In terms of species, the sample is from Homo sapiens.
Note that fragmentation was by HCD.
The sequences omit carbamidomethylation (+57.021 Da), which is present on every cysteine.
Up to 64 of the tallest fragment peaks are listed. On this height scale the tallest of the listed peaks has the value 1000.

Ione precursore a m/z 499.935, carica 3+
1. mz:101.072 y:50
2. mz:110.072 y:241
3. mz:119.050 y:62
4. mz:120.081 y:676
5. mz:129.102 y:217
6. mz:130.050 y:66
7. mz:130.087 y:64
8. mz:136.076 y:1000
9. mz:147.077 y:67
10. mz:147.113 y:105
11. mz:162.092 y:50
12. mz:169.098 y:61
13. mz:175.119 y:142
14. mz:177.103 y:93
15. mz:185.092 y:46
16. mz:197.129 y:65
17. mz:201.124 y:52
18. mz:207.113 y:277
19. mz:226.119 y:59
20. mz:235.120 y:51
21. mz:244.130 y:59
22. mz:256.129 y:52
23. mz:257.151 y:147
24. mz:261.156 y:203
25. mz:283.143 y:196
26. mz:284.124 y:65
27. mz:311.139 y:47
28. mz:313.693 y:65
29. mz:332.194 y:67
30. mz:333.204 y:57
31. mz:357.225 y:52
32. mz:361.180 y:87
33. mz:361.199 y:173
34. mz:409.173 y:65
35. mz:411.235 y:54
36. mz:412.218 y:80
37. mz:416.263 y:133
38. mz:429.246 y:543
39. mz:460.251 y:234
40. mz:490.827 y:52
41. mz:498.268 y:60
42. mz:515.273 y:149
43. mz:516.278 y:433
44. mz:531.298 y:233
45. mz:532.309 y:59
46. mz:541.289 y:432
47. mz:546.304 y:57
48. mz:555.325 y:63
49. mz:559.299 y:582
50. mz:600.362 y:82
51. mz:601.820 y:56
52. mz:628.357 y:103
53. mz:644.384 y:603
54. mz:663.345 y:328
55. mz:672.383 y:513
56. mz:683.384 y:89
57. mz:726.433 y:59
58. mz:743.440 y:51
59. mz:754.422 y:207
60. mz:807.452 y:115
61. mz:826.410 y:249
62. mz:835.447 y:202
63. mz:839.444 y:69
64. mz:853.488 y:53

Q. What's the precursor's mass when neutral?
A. It comes to 1496.783 Da, via (m/z − 1.00728) × 3.

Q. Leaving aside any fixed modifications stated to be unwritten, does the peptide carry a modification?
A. None to report.

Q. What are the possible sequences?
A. RGFPTIYFSPANK
Posterior probability: 99%

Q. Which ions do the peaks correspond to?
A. {"147.11": "y1", "261.16": "y2", "332.19": "y3", "429.25": "y4", "516.28": "y5", "663.35": "y6", "826.41": "y7", "361.20": "b3", "559.30": "b5", "672.38": "b6", "835.45": "b7", "129.10": "y1-H2O", "130.09": "y1-NH3", "244.13": "y2-NH3", "411.24": "y4-H2O", "412.22": "y4-NH3", "498.27": "y5-H2O", "541.29": "b5-H2O", "333.20": "a3", "644.38": "a6", "807.45": "a7", "169.10": "internal PA", "185.09": "internal SP", "256.13": "internal SPA", "283.14": "internal YF-CO", "311.14": "internal YF", "120.08": "imm F", "136.08": "imm Y"}

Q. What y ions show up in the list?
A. y1, y2, y3, y4, y5, y6 and y7.

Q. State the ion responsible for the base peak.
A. Peak at m/z 136.076, assigned imm Y: the immonium ion of tyrosine.

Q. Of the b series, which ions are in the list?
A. b3, b5, b6 and b7.

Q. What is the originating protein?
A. Protein disulfide-isomerase A3 (PDIA3, P30101), residues 448 to 460.